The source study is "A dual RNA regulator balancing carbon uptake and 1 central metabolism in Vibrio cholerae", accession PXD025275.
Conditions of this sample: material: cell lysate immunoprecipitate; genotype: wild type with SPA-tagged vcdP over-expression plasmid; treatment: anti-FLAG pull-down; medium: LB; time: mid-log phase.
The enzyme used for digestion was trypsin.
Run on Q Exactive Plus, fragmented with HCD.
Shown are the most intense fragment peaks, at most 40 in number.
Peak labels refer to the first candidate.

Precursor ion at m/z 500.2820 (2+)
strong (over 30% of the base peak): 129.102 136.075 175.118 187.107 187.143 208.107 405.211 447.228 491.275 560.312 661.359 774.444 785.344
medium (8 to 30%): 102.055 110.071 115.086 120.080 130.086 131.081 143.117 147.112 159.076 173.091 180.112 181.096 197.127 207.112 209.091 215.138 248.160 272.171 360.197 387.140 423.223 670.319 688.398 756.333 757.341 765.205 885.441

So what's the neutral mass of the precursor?
First m/z − 1.00728, then × 2: 998.549 Da.

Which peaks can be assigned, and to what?
y1 +R: 175.118
y3 +QG: 360.197
y4 +S: 447.228
y5 +L: 560.312
y6 +T: 661.359
y7 +L: 774.444
b2-H2O: 208.107
b2-NH3: 209.091
b4-NH3: 423.223
prec-H2O++: 491.275
internal-LT-CO: 187.143
internal-LT-H2O: 197.127
internal-LT: 215.138

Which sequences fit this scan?
QPLTLSQGR [confident, 99%]

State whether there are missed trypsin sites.
Missed sites: 0.

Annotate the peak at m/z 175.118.
At m/z 175.118 the ion is y1, which denotes the last residue (R), charge 1+.

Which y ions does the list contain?
y1, y3, y4, y5, y6 and y7.

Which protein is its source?
ABC-type antimicrobial peptide transport system, permease component (VC_2554, Q9KP25), residues 132 to 140.